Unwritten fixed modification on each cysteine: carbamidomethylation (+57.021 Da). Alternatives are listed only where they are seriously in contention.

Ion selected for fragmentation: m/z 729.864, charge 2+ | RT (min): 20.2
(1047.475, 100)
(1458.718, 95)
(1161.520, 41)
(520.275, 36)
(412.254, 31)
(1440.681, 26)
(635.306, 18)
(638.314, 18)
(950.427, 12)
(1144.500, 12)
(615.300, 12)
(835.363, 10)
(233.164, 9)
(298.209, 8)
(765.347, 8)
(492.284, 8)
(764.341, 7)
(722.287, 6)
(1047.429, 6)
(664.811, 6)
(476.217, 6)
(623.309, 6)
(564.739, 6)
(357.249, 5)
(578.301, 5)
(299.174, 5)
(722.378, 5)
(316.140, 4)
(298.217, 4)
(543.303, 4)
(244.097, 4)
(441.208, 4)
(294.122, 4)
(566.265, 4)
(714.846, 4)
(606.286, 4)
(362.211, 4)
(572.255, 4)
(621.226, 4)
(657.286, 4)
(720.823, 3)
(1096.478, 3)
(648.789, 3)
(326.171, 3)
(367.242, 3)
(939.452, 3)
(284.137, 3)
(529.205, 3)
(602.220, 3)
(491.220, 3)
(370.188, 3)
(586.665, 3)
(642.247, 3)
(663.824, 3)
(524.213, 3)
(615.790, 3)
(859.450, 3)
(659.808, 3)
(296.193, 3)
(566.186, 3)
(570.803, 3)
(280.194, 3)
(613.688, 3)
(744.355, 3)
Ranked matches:
  LAINPWEDPEFK	0.99
Modified residues: none; Matched intensity: 61%; Cleavages seen: 6 of 11; Protein: Vacuolar membrane-associated protein IML1 (IML1, P47170); Position in protein: 1434-1445; Taxon: Saccharomyces cerevisiae; Observed mass: 1457.713 Da
Fragment assignments:
520.275	y4
635.306	y5
764.341	y6
950.427	y7
1047.475	y8
1161.520	y9
298.209	b3
412.254	b4
939.452	b8
1144.500	y9-17
572.255	y9-18(2+)
664.811	y11-17(2+)
492.284	b5-17
1458.718	precursor
284.137	internal-PW

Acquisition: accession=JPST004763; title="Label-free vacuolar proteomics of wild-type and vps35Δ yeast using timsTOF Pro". The sample originates from Saccharomyces cerevisiae. Conditions of this sample: strain: BY4741; material: isolated vacuoles; genotype: wild type; time: stationary phase. The digesting enzyme was trypsin. The experiment used timsTOF Pro as its mass spectrometer.